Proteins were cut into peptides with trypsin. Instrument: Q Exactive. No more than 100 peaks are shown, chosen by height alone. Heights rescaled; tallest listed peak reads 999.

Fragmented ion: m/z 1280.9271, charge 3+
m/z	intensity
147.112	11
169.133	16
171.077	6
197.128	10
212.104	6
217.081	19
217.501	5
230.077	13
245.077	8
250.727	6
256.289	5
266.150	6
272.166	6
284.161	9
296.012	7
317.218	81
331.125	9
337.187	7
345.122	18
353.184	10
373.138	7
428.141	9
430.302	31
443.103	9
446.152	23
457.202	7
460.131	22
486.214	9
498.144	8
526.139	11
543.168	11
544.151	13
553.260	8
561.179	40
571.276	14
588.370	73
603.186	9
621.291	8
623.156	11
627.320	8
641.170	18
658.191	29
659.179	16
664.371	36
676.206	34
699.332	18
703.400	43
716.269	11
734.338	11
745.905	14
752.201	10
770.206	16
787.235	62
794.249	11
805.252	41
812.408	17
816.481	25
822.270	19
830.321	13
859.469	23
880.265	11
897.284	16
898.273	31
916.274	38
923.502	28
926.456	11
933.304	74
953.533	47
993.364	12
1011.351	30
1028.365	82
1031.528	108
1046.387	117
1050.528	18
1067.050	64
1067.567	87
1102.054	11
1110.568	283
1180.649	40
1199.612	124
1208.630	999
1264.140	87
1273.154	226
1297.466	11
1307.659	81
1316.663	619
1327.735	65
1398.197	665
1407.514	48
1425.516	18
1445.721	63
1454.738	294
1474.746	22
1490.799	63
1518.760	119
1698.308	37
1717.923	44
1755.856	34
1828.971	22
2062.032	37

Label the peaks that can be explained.
147.112: y1
169.133: internal-PV-CO
197.128: internal-PV
217.081: b2
230.077: internal-DN
245.077: internal-DE
266.150: internal-PVS-H2O
284.161: internal-PVS
317.218: y3
331.125: b3
428.141: b4-H2O
430.302: y4
446.152: b4
460.131: internal-DNDD
543.168: b5-H2O
544.151: b5-NH3
561.179: b5
571.276: internal-PVSASE
588.370: y6
658.191: b6-H2O
659.179: b6-NH3
664.371: y12 2+
676.206: b6
703.400: y7
745.905: y13 2+
787.235: b7-H2O
805.252: b7
816.481: y8
859.469: y15 2+
916.274: b8-NH3
923.502: y16 2+
933.304: b8
953.533: y9
1028.365: b9-H2O
1031.528: y18 2+
1046.387: b9
1067.050: y19 2+
1102.054: y20-NH3 2+
1110.568: y20 2+
1199.612: y22-H2O 2+
1208.630: y22 2+
1264.140: y23-H2O 2+
1273.154: y23 2+
1307.659: y24-H2O 2+
1316.663: y24 2+
1327.735: y12
1398.197: y25 2+
1407.514: b12-H2O
1425.516: b12
1445.721: y26-H2O 2+
1454.738: y26 2+
1490.799: y13
1518.760: y27 2+
1698.308: y30 2+
1717.923: y15
1828.971: y16-NH3
2062.032: y18

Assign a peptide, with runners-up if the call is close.
* TDNDDDEQLYSEPVSASEQLNYFLNHLDSAIGIK (prob. 99%)

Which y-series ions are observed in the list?
y1, y3, y4, y6, y7, y8, y9, y12, y13, y15, y16, y18, y19, y20, y22, y23, y24, y25, y26, y27 and y30.

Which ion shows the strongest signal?
m/z 1208.630, ion y22 2+, the last 22 residues (PVSASEQLNYFLNHLDSAIGIK), charge 2+.

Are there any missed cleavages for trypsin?
There are none.